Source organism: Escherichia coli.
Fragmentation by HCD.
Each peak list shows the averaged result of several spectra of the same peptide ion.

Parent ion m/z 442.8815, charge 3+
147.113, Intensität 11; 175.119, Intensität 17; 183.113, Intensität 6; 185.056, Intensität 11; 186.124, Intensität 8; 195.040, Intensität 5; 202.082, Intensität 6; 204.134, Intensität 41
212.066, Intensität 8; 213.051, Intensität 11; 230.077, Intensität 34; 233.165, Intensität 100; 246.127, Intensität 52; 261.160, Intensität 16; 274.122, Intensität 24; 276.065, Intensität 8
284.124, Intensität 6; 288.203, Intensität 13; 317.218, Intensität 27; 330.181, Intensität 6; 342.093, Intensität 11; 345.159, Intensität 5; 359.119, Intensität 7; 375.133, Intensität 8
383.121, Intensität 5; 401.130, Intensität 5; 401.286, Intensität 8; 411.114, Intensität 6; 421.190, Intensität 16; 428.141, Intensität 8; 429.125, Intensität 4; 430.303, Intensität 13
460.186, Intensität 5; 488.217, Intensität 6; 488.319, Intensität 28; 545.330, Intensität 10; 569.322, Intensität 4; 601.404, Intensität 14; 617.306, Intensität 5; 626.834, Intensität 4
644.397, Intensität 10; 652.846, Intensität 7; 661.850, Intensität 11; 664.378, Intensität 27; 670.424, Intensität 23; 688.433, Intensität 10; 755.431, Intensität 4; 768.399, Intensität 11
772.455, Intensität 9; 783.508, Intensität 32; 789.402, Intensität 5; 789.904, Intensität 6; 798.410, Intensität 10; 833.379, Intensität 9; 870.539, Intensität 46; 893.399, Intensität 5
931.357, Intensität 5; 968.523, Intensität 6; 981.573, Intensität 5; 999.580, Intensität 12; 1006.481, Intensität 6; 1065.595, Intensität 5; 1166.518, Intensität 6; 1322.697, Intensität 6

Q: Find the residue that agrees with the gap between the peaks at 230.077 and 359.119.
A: Observed difference: 129.042. Matching residue: glutamate (E). Residue mass: 129.043.

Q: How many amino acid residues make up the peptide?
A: It contains 11 residues.

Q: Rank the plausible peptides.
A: DNESLS[Phospho]LSILR (highly likely, 95%)

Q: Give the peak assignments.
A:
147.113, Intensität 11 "?"; 175.119, Intensität 17 "y1"; 183.113, Intensität 6 "?"; 185.056, Intensität 11 "?"; 186.124, Intensität 8 "?"; 195.040, Intensität 5 "?"; 202.082, Intensität 6 "a2"; 204.134, Intensität 41 "?"
212.066, Intensität 8 "b2-H2O"; 213.051, Intensität 11 "b2-NH3"; 230.077, Intensität 34 "b2"; 233.165, Intensität 100 "?"; 246.127, Intensität 52 "?"; 261.160, Intensität 16 "?"; 274.122, Intensität 24 "?"; 276.065, Intensität 8 "?"
284.124, Intensität 6 "?"; 288.203, Intensität 13 "y2"; 317.218, Intensität 27 "?"; 330.181, Intensität 6 "?"; 342.093, Intensität 11 "b3-NH3"; 345.159, Intensität 5 "?"; 359.119, Intensität 7 "b3"; 375.133, Intensität 8 "?"
383.121, Intensität 5 "?"; 401.130, Intensität 5 "?"; 401.286, Intensität 8 "y3"; 411.114, Intensität 6 "?"; 421.190, Intensität 16 "?"; 428.141, Intensität 8 "b4-H2O"; 429.125, Intensität 4 "b4-NH3"; 430.303, Intensität 13 "?"
460.186, Intensität 5 "?"; 488.217, Intensität 6 "?"; 488.319, Intensität 28 "y4"; 545.330, Intensität 10 "?"; 569.322, Intensität 4 "?"; 601.404, Intensität 14 "y5"; 617.306, Intensität 5 "?"; 626.834, Intensität 4 "?"
644.397, Intensität 10 "?"; 652.846, Intensität 7 "?"; 661.850, Intensität 11 "?"; 664.378, Intensität 27 "?"; 670.424, Intensität 23 "y6-H3PO4"; 688.433, Intensität 10 "?"; 755.431, Intensität 4 "?"; 768.399, Intensität 11 "y6"
772.455, Intensität 9 "?"; 783.508, Intensität 32 "y7-H3PO4"; 789.402, Intensität 5 "?"; 789.904, Intensität 6 "?"; 798.410, Intensität 10 "?"; 833.379, Intensität 9 "?"; 870.539, Intensität 46 "y8-H3PO4"; 893.399, Intensität 5 "?"
931.357, Intensität 5 "?"; 968.523, Intensität 6 "y8"; 981.573, Intensität 5 "?"; 999.580, Intensität 12 "y9-H3PO4"; 1006.481, Intensität 6 "?"; 1065.595, Intensität 5 "?"; 1166.518, Intensität 6 "?"; 1322.697, Intensität 6 "?"

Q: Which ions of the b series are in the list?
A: b2 and b3.

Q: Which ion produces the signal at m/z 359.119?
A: Ion: b3. m/z: 359.119. Corresponds to the first 3 residues (DNE), charge 1+.